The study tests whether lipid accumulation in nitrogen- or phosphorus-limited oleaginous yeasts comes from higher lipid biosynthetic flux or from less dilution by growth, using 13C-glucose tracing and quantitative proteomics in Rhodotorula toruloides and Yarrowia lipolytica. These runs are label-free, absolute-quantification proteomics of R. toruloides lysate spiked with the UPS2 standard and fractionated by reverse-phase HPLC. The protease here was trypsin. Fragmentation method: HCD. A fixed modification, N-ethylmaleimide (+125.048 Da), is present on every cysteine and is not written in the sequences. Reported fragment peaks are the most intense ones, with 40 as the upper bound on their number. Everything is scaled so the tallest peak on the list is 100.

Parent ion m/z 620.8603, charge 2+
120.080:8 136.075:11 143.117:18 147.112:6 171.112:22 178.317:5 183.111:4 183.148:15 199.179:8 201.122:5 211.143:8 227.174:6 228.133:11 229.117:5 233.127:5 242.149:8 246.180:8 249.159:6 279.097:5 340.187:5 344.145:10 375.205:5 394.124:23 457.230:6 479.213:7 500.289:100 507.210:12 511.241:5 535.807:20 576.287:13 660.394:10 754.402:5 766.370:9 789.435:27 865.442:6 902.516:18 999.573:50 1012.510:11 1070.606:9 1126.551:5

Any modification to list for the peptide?
Negative.

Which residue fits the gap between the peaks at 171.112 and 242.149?
Peak-to-peak difference 71.037; matches alanine (A), residue mass 71.037.

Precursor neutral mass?
By the relation M = (m/z − 1.00728) × 2, M is 1239.706 Da.

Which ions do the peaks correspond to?
143.117 -> a2+, 147.112 -> y1+, 171.112 -> b2+, 183.148 -> internal-PI-CO, 201.122 -> internal-EV-CO, 211.143 -> internal-PI, 229.117 -> internal-EV, 242.149 -> b3+, 246.180 -> y2+, 340.187 -> internal-PIE, 500.289 -> y9++, 535.807 -> y10++, 660.394 -> y6+, 789.435 -> y7+, 902.516 -> y8+, 999.573 -> y9+, 1070.606 -> y10+

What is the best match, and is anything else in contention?
GLAPIETLAEVK
Confidence: 99%

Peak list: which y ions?
y1, y2, y6, y7, y8, y9 and y10.

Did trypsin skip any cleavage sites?
Missed cleavages: none.

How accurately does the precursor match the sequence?
The error is -1.1 ppm relative to the theoretical m/z of 620.8610.

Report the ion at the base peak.
m/z 500.289 represents y9++, namely the last 9 residues (PIETLAEVK), charge 2+.